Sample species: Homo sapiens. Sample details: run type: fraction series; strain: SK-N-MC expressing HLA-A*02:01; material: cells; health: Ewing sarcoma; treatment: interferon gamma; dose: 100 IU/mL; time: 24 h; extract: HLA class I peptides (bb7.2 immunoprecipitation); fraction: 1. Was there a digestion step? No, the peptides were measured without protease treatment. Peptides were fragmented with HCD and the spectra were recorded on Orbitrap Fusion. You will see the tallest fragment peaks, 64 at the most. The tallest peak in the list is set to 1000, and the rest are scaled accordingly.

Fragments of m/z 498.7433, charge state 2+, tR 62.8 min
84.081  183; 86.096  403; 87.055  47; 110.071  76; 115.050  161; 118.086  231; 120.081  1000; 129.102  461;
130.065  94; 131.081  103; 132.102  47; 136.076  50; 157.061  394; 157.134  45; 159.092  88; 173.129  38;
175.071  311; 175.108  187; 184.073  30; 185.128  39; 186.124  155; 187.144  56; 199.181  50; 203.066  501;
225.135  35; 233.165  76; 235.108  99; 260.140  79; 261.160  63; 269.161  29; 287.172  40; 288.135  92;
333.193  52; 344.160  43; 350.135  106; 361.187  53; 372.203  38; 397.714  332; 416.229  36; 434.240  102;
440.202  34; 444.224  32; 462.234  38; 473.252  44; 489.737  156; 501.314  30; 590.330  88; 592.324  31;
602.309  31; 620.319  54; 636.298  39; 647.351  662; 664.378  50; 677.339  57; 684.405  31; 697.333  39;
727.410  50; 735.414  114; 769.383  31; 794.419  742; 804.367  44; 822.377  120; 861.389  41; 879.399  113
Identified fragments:
m/z 118.086: y1+ +V
m/z 175.108: y2+ +G
m/z 361.187: y3+ +W
m/z 462.234: y4+ +T
m/z 590.330: y5+ +K
m/z 647.351: y6+ +G
m/z 794.419: y7+ +F
m/z 397.714: y7++
m/z 203.066: b2+ +SD
m/z 350.135: b3+ +F
m/z 636.298: b6+ +GKT
m/z 822.377: b7+ +W
m/z 879.399: b8+ +G
m/z 440.202: b8++
m/z 444.224: y4-H2O+
m/z 804.367: b7-H2O+
m/z 861.389: b8-H2O+
m/z 175.071: a2+
m/z 489.737: prec-H2O++
m/z 186.124: GK internal
m/z 260.140: TW-CO internal
m/z 269.161: GKT-H2O internal
m/z 287.172: GKT internal
m/z 288.135: TW internal
m/z 333.193: FGK internal
m/z 416.229: KTW internal
m/z 434.240: FGKT internal
m/z 473.252: GKTW internal
m/z 84.081: immonium K-NH3
m/z 120.081: immonium F
m/z 159.092: immonium W
Best candidate: SDFGKTWGV (near certain)
Mods: none | Calculated mass: 995.4712 Da | Precursor mass error: +0.8 ppm | Intensity explained: 66% | Backbone bonds with an ion: 7 of 8 | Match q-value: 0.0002 | From protein: Laminin subunit beta-1 (LAMB1, P07942) | Location: 154-162 | Observed mass: 995.472 Da | Stretches of unproven order: S1-D2